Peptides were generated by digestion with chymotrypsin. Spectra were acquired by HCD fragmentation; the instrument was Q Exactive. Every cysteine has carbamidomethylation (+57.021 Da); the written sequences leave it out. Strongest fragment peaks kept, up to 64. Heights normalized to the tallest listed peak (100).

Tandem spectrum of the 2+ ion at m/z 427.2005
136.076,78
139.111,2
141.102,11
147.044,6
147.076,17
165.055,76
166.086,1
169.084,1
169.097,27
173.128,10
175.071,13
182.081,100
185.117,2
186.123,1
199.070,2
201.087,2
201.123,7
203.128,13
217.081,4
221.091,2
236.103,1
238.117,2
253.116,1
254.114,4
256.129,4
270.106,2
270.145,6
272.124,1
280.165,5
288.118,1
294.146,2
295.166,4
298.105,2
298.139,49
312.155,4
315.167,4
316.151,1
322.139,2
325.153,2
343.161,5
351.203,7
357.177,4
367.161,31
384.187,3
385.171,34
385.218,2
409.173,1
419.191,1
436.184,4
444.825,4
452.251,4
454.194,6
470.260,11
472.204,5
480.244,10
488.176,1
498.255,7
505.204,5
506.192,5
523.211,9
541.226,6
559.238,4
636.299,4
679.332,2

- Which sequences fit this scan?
  SSPAESLY
Chance of being right: 99%

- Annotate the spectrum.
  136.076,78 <Imm-Y>
139.111,2 <?>
141.102,11 <?>
147.044,6 <?>
147.076,17 <a_2>
165.055,76 <?>
166.086,1 <?>
169.084,1 <?>
169.097,27 <?>
173.128,10 <?>
175.071,13 <b_2>
182.081,100 <y_1>
185.117,2 <?>
186.123,1 <?>
199.070,2 <?>
201.087,2 <?>
201.123,7 <?>
203.128,13 <?>
217.081,4 <?>
221.091,2 <?>
236.103,1 <?>
238.117,2 <int. SPA-18>
253.116,1 <?>
254.114,4 <b_3-18>
256.129,4 <int. SPA>
270.106,2 <int. AES-18>
270.145,6 <?>
272.124,1 <b_3>
280.165,5 <?>
288.118,1 <int. AES>
294.146,2 <?>
295.166,4 <y_2>
298.105,2 <?>
298.139,49 <int. PAE>
312.155,4 <?>
315.167,4 <a_4>
316.151,1 <?>
322.139,2 <?>
325.153,2 <b_4-18>
343.161,5 <b_4>
351.203,7 <?>
357.177,4 <?>
367.161,31 <?>
384.187,3 <?>
385.171,34 <int. SPAE>
385.218,2 <?>
409.173,1 <?>
419.191,1 <?>
436.184,4 <?>
444.825,4 <?>
452.251,4 <?>
454.194,6 <b_5-18>
470.260,11 <?>
472.204,5 <b_5>
480.244,10 <?>
488.176,1 <?>
498.255,7 <int. PAESL>
505.204,5 <?>
506.192,5 <?>
523.211,9 <?>
541.226,6 <b_6-18>
559.238,4 <b_6>
636.299,4 <?>
679.332,2 <y_6>

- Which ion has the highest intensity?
  At m/z 182.081 the ion is y_1, which denotes the last residue (Y), charge 1+.

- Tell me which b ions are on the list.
  b2, b3, b4, b5 and b6.

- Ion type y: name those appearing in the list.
  y1, y2 and y6.